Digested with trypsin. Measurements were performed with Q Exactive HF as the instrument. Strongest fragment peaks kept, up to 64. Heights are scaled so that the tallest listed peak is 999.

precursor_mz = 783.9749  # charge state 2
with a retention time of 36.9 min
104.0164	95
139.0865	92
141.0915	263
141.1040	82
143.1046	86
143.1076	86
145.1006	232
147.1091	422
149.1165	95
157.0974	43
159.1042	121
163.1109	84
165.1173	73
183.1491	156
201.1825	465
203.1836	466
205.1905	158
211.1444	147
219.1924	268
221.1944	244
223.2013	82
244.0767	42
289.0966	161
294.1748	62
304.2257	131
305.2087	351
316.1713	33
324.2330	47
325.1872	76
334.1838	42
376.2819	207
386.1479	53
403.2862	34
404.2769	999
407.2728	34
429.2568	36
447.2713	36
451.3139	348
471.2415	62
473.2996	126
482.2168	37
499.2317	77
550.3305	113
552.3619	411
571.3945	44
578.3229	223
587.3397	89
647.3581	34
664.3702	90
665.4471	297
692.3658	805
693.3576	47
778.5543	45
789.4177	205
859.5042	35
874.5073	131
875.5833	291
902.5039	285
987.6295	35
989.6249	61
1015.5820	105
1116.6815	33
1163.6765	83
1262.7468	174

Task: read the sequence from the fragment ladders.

Precursor record: m/z 783.9749 | charge 2+ | neutral mass 1565.935 Da.

Start at 19.018 (water plus a proton) and follow the y series from the C-terminus:
y1 451.3139: +432.2961 = K(+304.21)
y2 552.3619: +101.0480 = T
y3 665.4471: +113.0852 = L/I
y5 875.5833: +210.1362 = a mass that would fit L/I + P
y6 989.6249: +114.0416 = N
y? 1163.6765: +174.0516 = perhaps S + S
Remaining mass between the last y ion and MH+: 403.27 = V with the terminal +304.21

Beginning at a proton (1.007), read the b ions from the N-terminus:
b1 404.2769: +403.2696 = V with the terminal +304.21
b? 578.3229: +174.0460 = perhaps S + S
b? 692.3658: +114.0429 = N
b? 789.4177: +97.0519 = P
b? 902.5039: +113.0862 = L/I
b? 1015.5820: +113.0781 = L/I
Taking water and the last b ion from MH+ leaves 533.35 = a mass that would fit K(+304.21) + T

These singly charged ions give only part of the sequence: (+304.21)-V(174.0460 Da)NPLLTK(+304.21). L stands for leucine or isoleucine, which have the same mass.

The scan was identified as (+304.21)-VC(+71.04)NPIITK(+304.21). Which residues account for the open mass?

174.0460 = C(+71.04) (calculated 174.046)
Peptide mass: 1565.942 Da (calculated).

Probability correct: 0.90
Explained peaks:
b1	404.2769
b3	692.3658
y2	552.3619
tag ion	305.2087
y1	451.3139
y3	665.4471
y5	875.5833
b5	902.5039
b2	578.3229
a1	376.2819
b4	789.4177
int C(+71.04)N	289.0966
int PI-CO	183.1491
int PI	211.1444
a5	874.5073
a2	550.3305
b6	1015.5820
a3	664.3702
y7	1163.6765
int C(+71.04)NPI	499.2317
int NPI	325.1872
y6	989.6249
int C(+71.04)NP	386.1479